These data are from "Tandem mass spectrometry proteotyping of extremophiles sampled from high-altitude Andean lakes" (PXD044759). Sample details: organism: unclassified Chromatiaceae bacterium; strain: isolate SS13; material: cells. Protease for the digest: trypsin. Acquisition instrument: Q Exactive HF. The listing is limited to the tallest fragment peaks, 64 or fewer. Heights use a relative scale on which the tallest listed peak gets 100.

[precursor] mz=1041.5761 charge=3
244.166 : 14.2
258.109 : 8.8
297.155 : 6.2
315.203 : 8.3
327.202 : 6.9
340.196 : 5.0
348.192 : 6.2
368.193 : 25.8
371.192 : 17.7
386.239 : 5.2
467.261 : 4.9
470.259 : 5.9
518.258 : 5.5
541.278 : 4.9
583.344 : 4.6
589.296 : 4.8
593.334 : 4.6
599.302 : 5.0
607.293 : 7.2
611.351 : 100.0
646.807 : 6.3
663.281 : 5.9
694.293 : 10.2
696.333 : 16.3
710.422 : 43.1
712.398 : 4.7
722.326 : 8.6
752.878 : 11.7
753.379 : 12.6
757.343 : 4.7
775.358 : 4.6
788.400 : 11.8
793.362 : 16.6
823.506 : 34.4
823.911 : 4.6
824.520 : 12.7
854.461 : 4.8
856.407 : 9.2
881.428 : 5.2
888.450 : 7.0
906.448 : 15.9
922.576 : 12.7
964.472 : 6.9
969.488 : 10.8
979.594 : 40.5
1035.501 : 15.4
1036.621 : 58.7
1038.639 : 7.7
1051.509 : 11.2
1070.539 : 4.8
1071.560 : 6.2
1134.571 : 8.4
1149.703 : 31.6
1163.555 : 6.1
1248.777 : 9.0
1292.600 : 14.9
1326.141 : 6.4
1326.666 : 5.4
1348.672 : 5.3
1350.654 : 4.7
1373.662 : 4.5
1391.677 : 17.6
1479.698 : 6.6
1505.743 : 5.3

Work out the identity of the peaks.
y_2 +PK: 244.17
y_3 +A: 315.20
y_4 +A: 386.24
y_7 +PGA: 611.35
y_8 +V: 710.42
y_9 +L: 823.51
y_10 +V: 922.58
y_11 +G: 979.59
y_12 +G: 1036.62
y_13 +I: 1149.70
y_14 +V: 1248.78
b_3 +AIY: 348.19
b_7: 722.33
b_8 +A: 793.36
b_9 +L: 906.45
b_10 +E: 1035.50
b_11 +Q: 1163.56
b_12 +E: 1292.60
b_13 +V: 1391.68
b_5-H2O: 518.26
b_6-H2O: 589.30
b_8-H2O: 775.36
b_9-H2O: 888.45
b_13-H2O: 1373.66
internal EQ: 258.11
internal PGAA: 297.16
internal VIGG: 327.20
internal PGAAA: 368.19
internal LEQ: 371.19
internal QEVL: 470.26

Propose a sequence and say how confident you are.
AIYSTADALEQEVLAADLVIGGVLVPGAAAPK (prob. 99%)